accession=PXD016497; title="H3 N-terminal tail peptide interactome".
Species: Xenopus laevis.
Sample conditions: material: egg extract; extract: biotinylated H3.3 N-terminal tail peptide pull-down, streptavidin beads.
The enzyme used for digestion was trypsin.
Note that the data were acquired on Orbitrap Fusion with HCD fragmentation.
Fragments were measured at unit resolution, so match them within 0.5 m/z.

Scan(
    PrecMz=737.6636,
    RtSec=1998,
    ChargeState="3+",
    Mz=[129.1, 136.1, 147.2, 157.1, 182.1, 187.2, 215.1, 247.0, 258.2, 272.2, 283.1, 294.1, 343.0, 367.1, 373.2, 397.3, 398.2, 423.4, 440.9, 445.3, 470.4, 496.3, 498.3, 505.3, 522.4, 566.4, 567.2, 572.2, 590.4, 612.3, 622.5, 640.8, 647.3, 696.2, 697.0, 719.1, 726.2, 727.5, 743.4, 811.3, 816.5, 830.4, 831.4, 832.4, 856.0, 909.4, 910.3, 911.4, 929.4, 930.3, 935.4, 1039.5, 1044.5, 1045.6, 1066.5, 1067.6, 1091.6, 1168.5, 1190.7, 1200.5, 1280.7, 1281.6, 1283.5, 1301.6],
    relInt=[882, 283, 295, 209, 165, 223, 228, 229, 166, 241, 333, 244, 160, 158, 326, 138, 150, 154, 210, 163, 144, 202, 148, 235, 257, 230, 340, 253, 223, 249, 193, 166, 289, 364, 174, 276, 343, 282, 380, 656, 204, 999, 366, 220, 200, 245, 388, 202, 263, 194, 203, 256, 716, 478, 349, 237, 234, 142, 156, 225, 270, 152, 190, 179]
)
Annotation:
| m/z | ion |
|---|---|
| 147.2 | y1 +K |
| 294.1 | y2 +F |
| 423.4 | y3 +E |
| 567.2 | y5 +SG |
| 696.2 | y6 +E |
| 811.3 | y7 +D |
| 910.3 | y8 +V |
| 1039.5 | y9 +E |
| 1168.5 | y10 +E |
| 1283.5 | y11 +D |
| 743.4 | y13++ +AM |
| 726.2 | b7 |
| 522.4 | b10++ +AMD |
| 1301.6 | b12 +EE |
| 129.1 | y1-H2O |
Ranking:
1. VKSPEGQAMDEEVDESGEFK - 0.99
Mods: none
Molecular formula: C92H143N23O38S
Calculated mass: 2209.9685 Da
Precursor error: +0.2 ppm
Intensity explained: 29%
Bond coverage: 11 of 19
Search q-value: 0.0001
Protein match: LOC100037176 protein (LOC100037176, A2VD69)
Protein positions: 149-168
Protein's organism: Xenopus laevis
Order taken from the database: V1-Q7, A8-M9, S16-G17